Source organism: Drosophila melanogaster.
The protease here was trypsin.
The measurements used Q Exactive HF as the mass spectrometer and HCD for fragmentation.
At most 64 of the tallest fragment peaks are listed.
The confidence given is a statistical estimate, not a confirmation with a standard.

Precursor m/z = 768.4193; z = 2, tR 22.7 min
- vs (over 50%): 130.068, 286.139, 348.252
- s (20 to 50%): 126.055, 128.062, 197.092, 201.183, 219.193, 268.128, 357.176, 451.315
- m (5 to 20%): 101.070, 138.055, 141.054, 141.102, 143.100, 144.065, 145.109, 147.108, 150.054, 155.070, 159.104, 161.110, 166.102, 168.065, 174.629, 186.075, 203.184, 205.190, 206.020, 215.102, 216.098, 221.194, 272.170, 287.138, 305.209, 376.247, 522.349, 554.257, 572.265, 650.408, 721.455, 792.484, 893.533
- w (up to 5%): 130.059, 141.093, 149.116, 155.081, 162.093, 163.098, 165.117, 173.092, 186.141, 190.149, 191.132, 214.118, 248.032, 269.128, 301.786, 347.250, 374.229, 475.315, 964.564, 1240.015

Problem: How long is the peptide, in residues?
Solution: It contains 14 residues.

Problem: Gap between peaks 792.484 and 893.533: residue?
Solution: The spacing of 101.049 matches threonine (T), whose residue mass is 101.048.

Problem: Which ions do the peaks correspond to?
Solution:
y1 451.315
y2 522.349
y4 650.408
y5 721.455
y6 792.484
y7 893.533
y8 964.564
b2 215.102
b3 286.139
b4 357.176
b6 572.265
b2-H2O 197.092
b3-H2O 268.128
b6-H2O 554.257
whole tag 305.209

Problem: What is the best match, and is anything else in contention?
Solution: (ac)-ATAANTATAAGAAK(itraq8) - 0.99

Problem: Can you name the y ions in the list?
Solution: y1, y2, y4, y5, y6, y7 and y8.

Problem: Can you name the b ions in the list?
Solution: b2, b3, b4 and b6.